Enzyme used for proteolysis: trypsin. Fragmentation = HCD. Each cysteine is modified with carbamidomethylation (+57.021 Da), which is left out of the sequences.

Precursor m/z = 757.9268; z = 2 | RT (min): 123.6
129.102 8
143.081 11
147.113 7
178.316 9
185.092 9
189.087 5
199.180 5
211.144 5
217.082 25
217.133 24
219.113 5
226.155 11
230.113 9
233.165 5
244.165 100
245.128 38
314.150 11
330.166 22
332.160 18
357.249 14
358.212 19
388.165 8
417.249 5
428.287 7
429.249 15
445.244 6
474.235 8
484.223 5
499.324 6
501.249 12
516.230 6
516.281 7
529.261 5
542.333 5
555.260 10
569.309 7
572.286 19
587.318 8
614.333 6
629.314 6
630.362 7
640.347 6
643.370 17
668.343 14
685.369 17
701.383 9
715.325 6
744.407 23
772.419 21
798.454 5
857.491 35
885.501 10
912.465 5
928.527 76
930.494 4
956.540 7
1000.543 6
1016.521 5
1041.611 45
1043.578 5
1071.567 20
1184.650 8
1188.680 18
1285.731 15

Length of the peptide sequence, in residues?
15 residues long.

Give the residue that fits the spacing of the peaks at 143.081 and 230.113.
The residue mass of serine (S) is 87.032, which matches the gap of 87.032.

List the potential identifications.
AASPFIALNMAAIPK [99%]

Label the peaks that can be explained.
{"129.102": "y1-H2O", "143.081": "b2", "147.113": "y1", "185.092": "internal SP", "211.144": "internal IP", "217.133": "internal PF-CO", "226.155": "y2-H2O", "230.113": "b3", "244.165": "y2", "245.128": "internal PF", "314.150": "internal SPF-H2O", "332.160": "internal SPF", "357.249": "y3", "358.212": "internal PFI", "388.165": "internal NMAA", "428.287": "y4", "429.249": "y8++", "445.244": "internal SPFI", "474.235": "b5", "499.324": "y5", "542.333": "internal PFIAL", "569.309": "b6-H2O", "587.318": "b6", "630.362": "y6", "640.347": "b7-H2O", "643.370": "y12++", "744.407": "y7", "857.491": "y8", "928.527": "y9", "1016.521": "b10", "1041.611": "y10", "1188.680": "y11", "1285.731": "y12"}

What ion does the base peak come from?
Ion y2 is the peak at m/z 244.165: the last 2 residues (PK), charge 1+.

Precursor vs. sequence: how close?
Against the calculated m/z of 757.9236, the error is +4.2 ppm.

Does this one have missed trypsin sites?
No missed sites.

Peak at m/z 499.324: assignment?
The m/z 499.324 peak is y5, meaning the last 5 residues (AAIPK), charge 1+.